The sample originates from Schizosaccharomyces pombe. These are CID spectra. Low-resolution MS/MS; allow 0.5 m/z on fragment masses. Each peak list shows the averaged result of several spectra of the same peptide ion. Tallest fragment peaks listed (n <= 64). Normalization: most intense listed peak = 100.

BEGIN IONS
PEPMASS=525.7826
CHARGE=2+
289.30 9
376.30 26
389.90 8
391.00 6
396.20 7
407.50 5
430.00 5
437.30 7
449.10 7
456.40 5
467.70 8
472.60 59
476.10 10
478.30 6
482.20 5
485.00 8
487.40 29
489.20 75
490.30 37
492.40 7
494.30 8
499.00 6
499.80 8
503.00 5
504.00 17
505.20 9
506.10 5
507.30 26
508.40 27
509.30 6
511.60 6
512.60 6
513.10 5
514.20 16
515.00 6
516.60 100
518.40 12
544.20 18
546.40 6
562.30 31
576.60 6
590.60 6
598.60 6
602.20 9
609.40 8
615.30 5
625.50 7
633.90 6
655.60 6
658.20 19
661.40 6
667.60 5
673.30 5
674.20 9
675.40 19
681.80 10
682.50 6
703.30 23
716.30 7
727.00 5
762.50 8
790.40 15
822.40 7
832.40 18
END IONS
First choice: AFETLLSNR
Est. probability: 0.99
Calculated mass: 1049.5506 Da
Source protein: Exoribonuclease II, mitochondrial (rpm1, Q1MTN7)
Annotated peaks:
y2 289.30
y3 376.30
b4 449.10
y4 489.20
precursor-H2O²⁺ 516.60
b5-H2O 544.20
b5 562.30
y5 602.20
b6 675.40
y6 703.30
b7 762.50
y7 832.40